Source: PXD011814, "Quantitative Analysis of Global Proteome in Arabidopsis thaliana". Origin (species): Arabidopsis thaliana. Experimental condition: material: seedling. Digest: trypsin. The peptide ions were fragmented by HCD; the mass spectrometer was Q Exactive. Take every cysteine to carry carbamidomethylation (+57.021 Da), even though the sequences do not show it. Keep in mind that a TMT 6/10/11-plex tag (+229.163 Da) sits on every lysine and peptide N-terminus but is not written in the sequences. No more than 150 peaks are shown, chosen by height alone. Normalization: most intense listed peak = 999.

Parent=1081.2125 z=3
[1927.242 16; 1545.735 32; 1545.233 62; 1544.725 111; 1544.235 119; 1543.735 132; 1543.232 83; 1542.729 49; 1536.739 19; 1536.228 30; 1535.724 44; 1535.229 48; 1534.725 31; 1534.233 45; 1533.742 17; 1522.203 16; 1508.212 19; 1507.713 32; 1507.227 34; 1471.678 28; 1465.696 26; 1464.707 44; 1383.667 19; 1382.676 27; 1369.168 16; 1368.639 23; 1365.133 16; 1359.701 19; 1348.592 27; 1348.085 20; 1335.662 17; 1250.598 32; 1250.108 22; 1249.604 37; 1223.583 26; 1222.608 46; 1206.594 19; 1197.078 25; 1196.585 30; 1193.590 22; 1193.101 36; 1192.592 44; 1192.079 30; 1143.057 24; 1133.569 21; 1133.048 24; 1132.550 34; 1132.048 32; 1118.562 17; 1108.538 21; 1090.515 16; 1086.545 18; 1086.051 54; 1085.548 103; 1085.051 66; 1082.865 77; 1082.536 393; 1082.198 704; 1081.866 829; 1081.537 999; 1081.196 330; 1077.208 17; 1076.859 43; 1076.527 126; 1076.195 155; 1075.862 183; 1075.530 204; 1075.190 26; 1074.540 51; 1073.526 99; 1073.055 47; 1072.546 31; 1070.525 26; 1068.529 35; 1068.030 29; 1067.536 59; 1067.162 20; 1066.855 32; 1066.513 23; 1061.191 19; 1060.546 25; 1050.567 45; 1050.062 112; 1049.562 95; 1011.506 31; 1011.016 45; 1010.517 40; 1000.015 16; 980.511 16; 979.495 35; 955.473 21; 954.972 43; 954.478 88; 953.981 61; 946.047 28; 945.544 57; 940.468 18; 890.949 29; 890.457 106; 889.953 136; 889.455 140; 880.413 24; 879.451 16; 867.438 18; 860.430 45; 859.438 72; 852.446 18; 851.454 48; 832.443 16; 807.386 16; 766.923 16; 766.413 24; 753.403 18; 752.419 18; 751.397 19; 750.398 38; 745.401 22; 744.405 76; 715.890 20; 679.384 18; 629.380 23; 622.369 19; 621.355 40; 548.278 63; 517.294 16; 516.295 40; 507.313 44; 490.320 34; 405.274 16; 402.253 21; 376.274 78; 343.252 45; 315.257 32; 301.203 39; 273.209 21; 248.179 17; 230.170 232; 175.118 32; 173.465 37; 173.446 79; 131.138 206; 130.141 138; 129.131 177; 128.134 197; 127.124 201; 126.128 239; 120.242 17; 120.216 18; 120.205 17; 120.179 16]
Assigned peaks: {"126.13": "reporter ion", "230.17": "whole tag", "131.14": "reporter ion", "1075.53": "precursor-NH3^3", "127.12": "reporter ion", "128.13": "reporter ion", "1075.86": "precursor-NH3^3 iso1", "129.13": "reporter ion", "1076.20": "precursor-NH3^3 iso2", "889.46": "b12^2", "130.14": "reporter ion", "889.95": "b12^2 iso1", "1076.53": "precursor-NH3^3 iso3", "890.46": "b12^2 iso2", "1085.55": "y14^2 iso1", "1073.53": "b8", "954.48": "b13^2 iso1", "376.27": "y1", "744.41": "b5", "859.44": "b6", "1085.05": "y14^2", "953.98": "b13^2", "1067.54": "b15^2", "1086.05": "y14^2 iso2", "851.45": "y5", "1222.61": "y8", "1011.02": "b14^2 iso1", "1464.71": "y10", "507.31": "y2", "954.97": "b13^2 iso2", "621.36": "y3", "516.30": "b3", "1010.52": "b14^2", "301.20": "b1", "750.40": "y4", "1249.60": "y17^2", "979.50": "y6", "1068.53": "b15^2 iso2", "1132.55": "b16^2 iso1", "1132.05": "b16^2", "1192.08": "y16^2", "1068.03": "b15^2 iso1", "1075.19": "precursor-H2O^3", "766.41": "b10^2", "1133.05": "b16^2 iso2", "629.38": "b4", "1250.11": "y17^2 iso1", "273.21": "a1", "1133.57": "y15-H2O^2", "955.47": "b13^2 iso3", "402.25": "b2", "1108.54": "y7", "715.89": "b9^2", "751.40": "y4 iso1", "1086.55": "y14^2 iso3", "1335.66": "y9", "1090.52": "y7-H2O", "517.29": "b3 iso1"}
Candidate peptides:
  ATNIDDVDKTMDEINEQTENMK, probability 99%
Modified residues: only the fixed ones
Mass error: +1.8 ppm
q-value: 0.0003
Measured neutral mass: 3240.616 Da
Order not fixed by the main ion series: V7-D8, M11-D12